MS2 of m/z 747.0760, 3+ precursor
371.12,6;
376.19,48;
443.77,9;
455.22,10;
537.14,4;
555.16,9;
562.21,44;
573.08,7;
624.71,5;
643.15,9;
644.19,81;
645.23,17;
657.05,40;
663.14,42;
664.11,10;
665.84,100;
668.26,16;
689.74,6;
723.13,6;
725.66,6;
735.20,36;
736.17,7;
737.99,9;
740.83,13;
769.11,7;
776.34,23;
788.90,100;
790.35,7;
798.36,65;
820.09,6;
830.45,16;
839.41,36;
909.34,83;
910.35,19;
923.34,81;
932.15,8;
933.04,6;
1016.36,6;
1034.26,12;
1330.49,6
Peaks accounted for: y(1) (376.19), y(2) (562.21), y(3) (663.14), y(4) (776.34), y(9) (1330.49), y(9) 2+ (665.84), y(12) 2+ (798.36), b(3) (573.08), b(4) (644.19), b(5) 2+ (371.12), b(7) (909.34), b(7) 2+ (455.22), b(10) 2+ (624.71), b(11) 2+ (668.26), b(13) 2+ (788.90), b(14) 2+ (839.41), b(15) 2+ (932.15), b(3)-H2O (555.16), b(14)-H2O 2+ (830.45), b(15)-H2O 2+ (923.34), y(3) M+1 (664.11), b(7) M+1 (910.35)
ID: [+229.1629]-DVEAPPAPQNSQLTWK[+229.1629] (confidence 0.99)
Mods: a TMT 6/10/11-plex tag on the N-terminus and a TMT 6/10/11-plex tag on K16 | Chemical formula: C95[13C]8H161N23[15N]2O30 | Calculated monoisotopic mass: 2238.2050 Da | Precursor error: +0.5 ppm | Share of listed intensity explained: 80% | Bond coverage: 10 of 15 | Protein match: Striatin-3 (Strn3, Q9ERG2) | Protein positions: 158-173 | Measured neutral mass: 2238.206 Da | Residues the ladder does not order: D1-E3, P6-A7, P8-N10

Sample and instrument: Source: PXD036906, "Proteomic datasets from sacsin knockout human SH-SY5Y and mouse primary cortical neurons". The sample comes from Mus musculus. Proteolysis was carried out with trypsin. Fragmentation mode: CID. Fragment m/z values are accurate only to about 0.5.